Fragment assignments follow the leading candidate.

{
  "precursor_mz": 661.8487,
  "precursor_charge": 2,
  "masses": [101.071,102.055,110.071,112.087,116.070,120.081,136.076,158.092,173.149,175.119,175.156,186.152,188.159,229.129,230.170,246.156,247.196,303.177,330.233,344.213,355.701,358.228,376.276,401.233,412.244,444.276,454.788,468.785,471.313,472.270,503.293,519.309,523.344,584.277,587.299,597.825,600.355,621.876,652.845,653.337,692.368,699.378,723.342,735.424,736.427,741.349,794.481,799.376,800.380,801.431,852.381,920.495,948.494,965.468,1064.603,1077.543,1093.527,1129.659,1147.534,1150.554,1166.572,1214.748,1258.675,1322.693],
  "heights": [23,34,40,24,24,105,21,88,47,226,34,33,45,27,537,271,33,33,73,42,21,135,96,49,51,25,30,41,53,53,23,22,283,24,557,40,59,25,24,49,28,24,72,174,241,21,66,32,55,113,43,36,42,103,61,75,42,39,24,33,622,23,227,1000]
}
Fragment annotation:
101.07 → immonium Q
102.06 → immonium E
112.09 → immonium R-NH3
120.08 → immonium F
158.09 → y1-NH3
175.12 → y1
229.13 → y2-NH3
230.17 → tag ion
246.16 → y2
330.23 → a1
358.23 → b1
471.31 → b2
600.36 → b3
652.85 → p-H2O^2
653.34 → p-NH3^2
723.34 → y7
801.43 → b6
852.38 → y8
948.49 → b7
965.47 → y9
1077.54 → b8
1322.69 → p
Interpretation: [TMT6plex]-QLESGGFEAR 0.99
Molecular formula: C54[13C]4H92N15[15N]O19 | Monoisotopic mass: 1321.6829 Da | Precursor mass error: -0.1 ppm | Explained intensity: 48% | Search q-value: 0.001 | Taxon: Homo sapiens

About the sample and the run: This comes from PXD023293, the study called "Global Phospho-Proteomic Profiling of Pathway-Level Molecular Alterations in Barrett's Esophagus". The biological source of the sample is Homo sapiens. Recorded for this sample: material: esophageal biopsy; multiplexed: Barrett's esophagus, paired adjacent normal and non-Barrett's control biopsies. Proteolysis was carried out with trypsin. Instrument of acquisition: Q Exactive HF-X. These are deconvoluted peaks, so an ion of higher charge, the precursor included, can appear at its 1+ m/z.